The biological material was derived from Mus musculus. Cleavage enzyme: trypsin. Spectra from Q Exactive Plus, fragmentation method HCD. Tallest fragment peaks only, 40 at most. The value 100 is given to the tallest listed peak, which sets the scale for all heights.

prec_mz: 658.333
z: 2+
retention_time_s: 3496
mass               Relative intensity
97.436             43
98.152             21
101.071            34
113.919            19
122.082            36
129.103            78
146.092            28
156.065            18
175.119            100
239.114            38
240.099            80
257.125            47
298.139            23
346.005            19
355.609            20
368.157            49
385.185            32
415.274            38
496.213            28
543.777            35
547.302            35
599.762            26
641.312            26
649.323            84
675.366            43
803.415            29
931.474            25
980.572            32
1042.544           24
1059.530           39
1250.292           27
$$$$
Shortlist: {"QQQQQQQMLR": "99%"}
Modifications: none
Elemental formula: C52H90N20O18S
Theoretical neutral mass: 1314.6463 Da
Explained intensity: 59%
Bonds covered: 6 of 9
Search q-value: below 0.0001
Protein match: Mediator of RNA polymerase II transcription subunit 12 (Med12, A2AGH6)
Organism: Mus musculus
Measured neutral mass: 1314.651 Da
Identified fragments: 175.119 = y1, 547.302 = y4, 675.366 = y5, 803.415 = y6, 931.474 = y7, 1059.530 = y8, 257.125 = b2, 385.185 = b3, 641.312 = b5, 239.114 = b2-H2O, 240.099 = b2-NH3, 368.157 = b3-NH3, 496.213 = b4-NH3, 101.071 = a1, 649.323 = precursor-H2O^2+